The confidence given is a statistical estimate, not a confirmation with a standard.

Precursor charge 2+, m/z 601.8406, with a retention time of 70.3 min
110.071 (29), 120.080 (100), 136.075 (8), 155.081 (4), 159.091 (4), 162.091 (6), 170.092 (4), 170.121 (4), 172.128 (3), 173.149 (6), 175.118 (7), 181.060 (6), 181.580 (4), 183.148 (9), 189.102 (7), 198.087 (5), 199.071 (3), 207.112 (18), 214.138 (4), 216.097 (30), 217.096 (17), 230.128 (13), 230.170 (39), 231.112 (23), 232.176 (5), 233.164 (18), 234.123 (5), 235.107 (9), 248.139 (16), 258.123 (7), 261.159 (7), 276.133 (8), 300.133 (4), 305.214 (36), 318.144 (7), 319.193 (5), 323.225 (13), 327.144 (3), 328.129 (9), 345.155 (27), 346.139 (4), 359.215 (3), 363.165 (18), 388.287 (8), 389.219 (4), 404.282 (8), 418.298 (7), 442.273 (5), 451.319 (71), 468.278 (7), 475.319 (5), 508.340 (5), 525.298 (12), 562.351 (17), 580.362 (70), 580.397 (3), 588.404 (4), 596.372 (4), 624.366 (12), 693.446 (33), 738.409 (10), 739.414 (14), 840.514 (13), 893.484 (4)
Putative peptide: FSQFLEK(+304.21) (almost certain, 98%)
PTMs: a TMTpro tag on K7; Formula: C51[13C]7H88N10[15N]2O15; Intensity explained: 60%; Cleavages seen: 5 of 6; Protein match: Glycogen phosphorylase, liver form (Pygl, Q9ET01); Residues: 546-552; Taxon: Mus musculus; Observed mass: 1201.667 Da
Interpreted peaks:
110.071 29 ?
120.080 100 F immonium
136.075 8 ?
155.081 4 ?
159.091 4 ?
162.091 6 ?
170.092 4 ?
170.121 4 ?
172.128 3 ?
173.149 6 ?
175.118 7 ?
181.060 6 ?
181.580 4 ?
183.148 9 ?
189.102 7 ?
198.087 5 internal SQ-H2O
199.071 3 ?
207.112 18 a2+
214.138 4 ?
216.097 30 internal SQ
217.096 17 b2-H2O+
230.128 13 ?
230.170 39 ?
231.112 23 ?
232.176 5 ?
233.164 18 internal FL-CO
234.123 5 ?
235.107 9 b2+
248.139 16 internal QF-CO
258.123 7 ?
261.159 7 internal FL
276.133 8 internal QF
300.133 4 ?
305.214 36 intact tag
318.144 7 ?
319.193 5 ?
323.225 13 ?
327.144 3 ?
328.129 9 ?
345.155 27 b3-H2O+
346.139 4 b3-NH3+
359.215 3 ?
363.165 18 b3+
388.287 8 ?
389.219 4 internal QFL
404.282 8 ?
418.298 7 ?
442.273 5 ?
451.319 71 y1+
468.278 7 ?
475.319 5 ?
508.340 5 ?
525.298 12 ?
562.351 17 y2-H2O+
580.362 70 y2+
580.397 3 ?
588.404 4 ?
596.372 4 ?
624.366 12 ?
693.446 33 y3+
738.409 10 ?
739.414 14 ?
840.514 13 y4+
893.484 4 ?

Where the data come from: Sample from Mus musculus. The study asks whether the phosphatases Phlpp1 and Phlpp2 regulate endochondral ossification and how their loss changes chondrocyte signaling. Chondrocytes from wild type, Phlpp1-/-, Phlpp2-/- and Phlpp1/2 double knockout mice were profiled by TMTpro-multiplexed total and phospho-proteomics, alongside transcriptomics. Recorded for this sample: material: chondrocytes; extract: total protein (unenriched); fraction: 07. The proteins were cleaved with trypsin. Instrument used: Orbitrap Fusion Lumos.